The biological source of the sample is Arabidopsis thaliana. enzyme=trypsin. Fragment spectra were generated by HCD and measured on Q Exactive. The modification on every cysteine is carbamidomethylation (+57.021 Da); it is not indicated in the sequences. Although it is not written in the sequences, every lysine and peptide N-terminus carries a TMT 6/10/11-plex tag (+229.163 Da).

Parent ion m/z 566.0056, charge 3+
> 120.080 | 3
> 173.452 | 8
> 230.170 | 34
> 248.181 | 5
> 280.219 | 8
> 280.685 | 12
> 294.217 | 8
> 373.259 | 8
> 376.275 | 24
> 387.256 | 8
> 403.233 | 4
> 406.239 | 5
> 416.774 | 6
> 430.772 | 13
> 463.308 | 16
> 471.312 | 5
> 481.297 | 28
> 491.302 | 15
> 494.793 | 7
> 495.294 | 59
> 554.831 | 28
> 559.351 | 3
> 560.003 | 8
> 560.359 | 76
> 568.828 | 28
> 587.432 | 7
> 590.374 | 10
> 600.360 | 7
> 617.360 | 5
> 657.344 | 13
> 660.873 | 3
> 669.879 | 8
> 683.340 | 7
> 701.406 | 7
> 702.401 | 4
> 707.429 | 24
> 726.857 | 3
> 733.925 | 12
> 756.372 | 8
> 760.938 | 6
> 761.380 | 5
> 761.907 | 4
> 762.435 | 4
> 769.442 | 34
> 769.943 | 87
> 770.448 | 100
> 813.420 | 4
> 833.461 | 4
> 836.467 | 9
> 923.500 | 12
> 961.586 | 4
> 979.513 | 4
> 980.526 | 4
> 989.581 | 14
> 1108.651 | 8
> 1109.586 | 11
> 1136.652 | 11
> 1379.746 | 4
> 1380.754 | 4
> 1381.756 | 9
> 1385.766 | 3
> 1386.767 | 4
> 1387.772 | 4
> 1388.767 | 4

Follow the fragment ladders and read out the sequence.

With m/z 566.0056 and charge 3+, the precursor has a neutral mass of 1694.995 Da.

The y ions, taken from the C-terminus, build up from water plus a proton (19.018):
y1 376.275: +357.257 = K(+229.16)
y2 463.308: +87.033 = S
y3 560.359: +97.051 = P
y4 707.429: +147.070 = F
y5 836.467: +129.038 = E
y6 923.500: +87.033 = S
y7 1109.586: +186.086 = W
From the last y ion up to MH+: 586.42 = K(+229.16) with the terminal +229.16

Starting from a proton (1.007), the b series reads from the N-terminus:
b1 587.432: +586.425 = K(+229.16) with the terminal +229.16
b ion 989.581: +402.149 = an unresolved gap
b ion 1136.652: +147.071 = F
MH+ - H2O - last b ion: 541.34 = an unresolved gap

The matched sequence, KWSEFPSK, has a theoretical mass of 1694.996 Da.

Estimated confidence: 0.99
Matched peaks: 120.080 Imm-F, 230.170 cleaved tag, 280.685 y3 2+, 294.217 b1 2+, 376.275 y1, 387.256 b2 2+, 430.772 b3 2+, 463.308 y2, 495.294 b4 2+, 560.003 prec-H2O 3+, 560.359 y3, 568.828 b5 2+, 587.432 b1, 617.360 b6 2+, 660.873 b7 2+, 707.429 y4, 836.467 y5, 923.500 y6, 961.586 a4, 989.581 b4, 1108.651 a5, 1109.586 y7, 1136.652 b5